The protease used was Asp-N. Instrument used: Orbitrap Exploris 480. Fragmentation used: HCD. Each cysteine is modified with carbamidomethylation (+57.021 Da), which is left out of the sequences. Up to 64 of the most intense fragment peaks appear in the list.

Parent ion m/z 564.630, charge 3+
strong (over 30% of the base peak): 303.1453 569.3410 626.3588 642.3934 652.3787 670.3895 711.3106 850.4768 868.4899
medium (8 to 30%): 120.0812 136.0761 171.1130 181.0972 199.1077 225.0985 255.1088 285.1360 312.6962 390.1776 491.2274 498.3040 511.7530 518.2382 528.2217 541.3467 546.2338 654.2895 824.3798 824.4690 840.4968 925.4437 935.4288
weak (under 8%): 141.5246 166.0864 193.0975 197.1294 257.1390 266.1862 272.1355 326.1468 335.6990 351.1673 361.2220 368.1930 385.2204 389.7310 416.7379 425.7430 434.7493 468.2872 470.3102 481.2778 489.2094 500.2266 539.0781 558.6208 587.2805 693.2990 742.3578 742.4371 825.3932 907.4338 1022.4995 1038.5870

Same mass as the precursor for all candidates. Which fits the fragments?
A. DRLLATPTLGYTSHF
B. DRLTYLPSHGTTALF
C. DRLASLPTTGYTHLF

Result: A, DRLLATPTLGYTSHF. b and y ions matched: 18 for A, 3 for B and 3 for C.

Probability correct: 99%
Assigned peaks:
  120.0812 Imm-F
  136.0761 Imm-Y
  166.0864 y1
  171.1130 internal-LG
  181.0972 internal-TP-H2O
  199.1077 internal-TP
  225.0985 internal-SH
  255.1088 b2-NH3
  272.1355 b2
  285.1360 y2-H2O
  303.1453 y2
  326.1468 internal-TSH
  335.6990 b6++
  368.1930 b3-NH3
  385.2204 b3
  390.1776 y3
  425.7430 b8-H2O++
  434.7493 b8++
  470.3102 a4
  481.2778 b4-NH3
  489.2094 internal-YTSH
  491.2274 y4
  498.3040 b4
  511.7530 y9++
  541.3467 a5
  569.3410 b5
  642.3934 a6
  652.3787 b6-H2O
  654.2895 y5
  670.3895 b6
  693.2990 y6-H2O
  711.3106 y6
  840.4968 a8
  850.4768 b8-H2O
  868.4899 b8
  907.4338 y8-H2O
  925.4437 y8
  1022.4995 y9
  1038.5870 b10